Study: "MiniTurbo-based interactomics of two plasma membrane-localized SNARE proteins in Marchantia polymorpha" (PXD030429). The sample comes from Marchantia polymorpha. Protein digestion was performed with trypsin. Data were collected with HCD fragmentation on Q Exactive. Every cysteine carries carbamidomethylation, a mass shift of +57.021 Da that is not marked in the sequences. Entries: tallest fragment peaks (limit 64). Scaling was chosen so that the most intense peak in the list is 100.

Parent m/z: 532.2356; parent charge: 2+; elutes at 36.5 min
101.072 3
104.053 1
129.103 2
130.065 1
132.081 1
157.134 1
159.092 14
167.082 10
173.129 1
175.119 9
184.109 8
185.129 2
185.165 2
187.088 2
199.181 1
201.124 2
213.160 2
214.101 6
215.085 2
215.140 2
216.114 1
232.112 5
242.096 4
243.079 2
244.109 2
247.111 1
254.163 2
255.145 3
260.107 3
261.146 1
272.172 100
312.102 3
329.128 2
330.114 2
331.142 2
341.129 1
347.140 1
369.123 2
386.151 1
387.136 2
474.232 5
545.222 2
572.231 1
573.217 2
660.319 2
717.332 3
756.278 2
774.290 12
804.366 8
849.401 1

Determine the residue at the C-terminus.
That is arginine (R).

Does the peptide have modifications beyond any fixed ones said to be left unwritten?
No, none to report.

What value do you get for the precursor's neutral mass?
A neutral mass of 1062.457 Da follows from (m/z − 1.00728) × 2.

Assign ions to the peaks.
a(1) at 101.072, immonium M at 104.053, immonium W at 159.092, y(1) at 175.119, internal GW-CO at 216.114, a(2) at 232.112, b(2)-H2O at 242.096, b(2)-NH3 at 243.079, internal GW at 244.109, y(2)-H2O at 254.163, y(2)-NH3 at 255.145, b(2) at 260.107, y(2) at 272.172, b(3)-H2O at 329.128, b(3)-NH3 at 330.114, internal SGW at 331.142, b(3) at 347.140, b(4)-H2O at 386.151, b(4)-NH3 at 387.136, y(4) at 474.232, b(5)-H2O at 572.231, b(5)-NH3 at 573.217, y(6) at 717.332, b(7)-H2O at 774.290, y(7) at 804.366

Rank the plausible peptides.
QMSGWSDPR
Estimated confidence: firm, 99%
Alternatives: none close

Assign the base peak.
Assignment for m/z 272.172: y(2), i.e. the last 2 residues (PR), charge 1+.

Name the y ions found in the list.
y1, y2, y4, y6 and y7.

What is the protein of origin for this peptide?
Molybdopterin biosynthesis protein CNX1 (AXG93_4295s1190, A0A176WB58), residues 317 to 325; number of other genes with the same peptide: 1.

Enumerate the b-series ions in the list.
b2 and b3.